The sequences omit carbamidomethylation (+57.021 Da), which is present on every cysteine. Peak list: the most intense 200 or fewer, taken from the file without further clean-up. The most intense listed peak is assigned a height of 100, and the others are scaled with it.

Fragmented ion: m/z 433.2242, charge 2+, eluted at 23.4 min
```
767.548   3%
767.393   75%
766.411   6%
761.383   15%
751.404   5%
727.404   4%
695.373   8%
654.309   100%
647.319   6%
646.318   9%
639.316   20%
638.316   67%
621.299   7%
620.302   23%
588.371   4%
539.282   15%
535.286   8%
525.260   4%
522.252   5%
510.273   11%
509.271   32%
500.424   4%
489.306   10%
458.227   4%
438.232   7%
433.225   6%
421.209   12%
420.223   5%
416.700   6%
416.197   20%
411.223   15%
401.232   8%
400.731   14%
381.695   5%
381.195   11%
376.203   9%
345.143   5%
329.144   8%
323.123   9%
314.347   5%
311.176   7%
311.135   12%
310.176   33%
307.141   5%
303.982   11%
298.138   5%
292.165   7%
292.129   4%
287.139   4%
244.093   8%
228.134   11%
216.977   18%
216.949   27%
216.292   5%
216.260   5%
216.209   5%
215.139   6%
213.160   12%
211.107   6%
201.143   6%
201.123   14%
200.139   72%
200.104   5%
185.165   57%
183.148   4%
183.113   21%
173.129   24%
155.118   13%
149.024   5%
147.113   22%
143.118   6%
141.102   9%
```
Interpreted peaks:
147.113  y1
310.176  y2
438.232  y3
509.271  y4
638.316  y5
751.404  y6
376.203  y6 2+
228.134  b2
292.165  y2-H2O
420.223  y3-H2O
421.209  y3-NH3
620.302  y5-H2O
211.107  b2-NH3
200.139  a2
433.225  precursor 2+
311.135  internal-EAQ-H2O
329.144  internal-EAQ
201.143  a2 iso1
510.273  y4 iso1
621.299  y5-H2O iso1
639.316  y5 iso1
Assignment: NLEAQYK, probability 0.99
PTMs: none | Elemental formula: C38H60N10O13 | Share of listed intensity explained: 37% | Bonds covered: 6 of 6 | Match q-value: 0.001 | Protein: Septin (septin15, A0A8M9PMV4) | Taxon: Danio rerio | Order taken from the database: none

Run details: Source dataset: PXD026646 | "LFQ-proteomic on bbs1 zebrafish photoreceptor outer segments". The sample was prepared from Danio rerio. Proteolytic enzyme: trypsin. Note that the data were acquired on Q Exactive HF with HCD fragmentation.